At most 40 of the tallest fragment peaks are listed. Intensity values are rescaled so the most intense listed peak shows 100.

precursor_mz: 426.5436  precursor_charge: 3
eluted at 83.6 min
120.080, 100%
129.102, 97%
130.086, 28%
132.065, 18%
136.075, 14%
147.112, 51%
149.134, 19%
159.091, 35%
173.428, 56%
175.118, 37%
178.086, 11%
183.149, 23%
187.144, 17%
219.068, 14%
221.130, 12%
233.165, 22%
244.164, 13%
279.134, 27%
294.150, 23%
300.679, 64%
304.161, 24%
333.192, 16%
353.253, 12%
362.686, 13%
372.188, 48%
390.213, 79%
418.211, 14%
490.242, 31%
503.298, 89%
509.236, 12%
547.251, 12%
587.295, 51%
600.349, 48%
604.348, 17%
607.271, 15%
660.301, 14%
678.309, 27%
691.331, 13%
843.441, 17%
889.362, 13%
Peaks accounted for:
y1 +R 175.118
y2 +E 304.161
y3 +W 490.242
y4 +P 587.295
y4^2 294.150
y7^2 +K[Carboxymethyl]ED 509.236
b5 691.331
a2 233.165
Imm-F 120.080
Imm-W 159.091
Best hit: FLK[Carboxymethyl]EDPWER
Confidence in the match: 0.55
Could also be: none in contention
Precursor neutral mass: 1276.609 Da

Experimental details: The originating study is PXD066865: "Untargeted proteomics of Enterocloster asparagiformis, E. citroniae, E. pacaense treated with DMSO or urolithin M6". Sample details: material: cell lysate; treatment: vehicle (DMSO); time: 4 h. The digestion used trypsin. The peptides were measured on Orbitrap Fusion.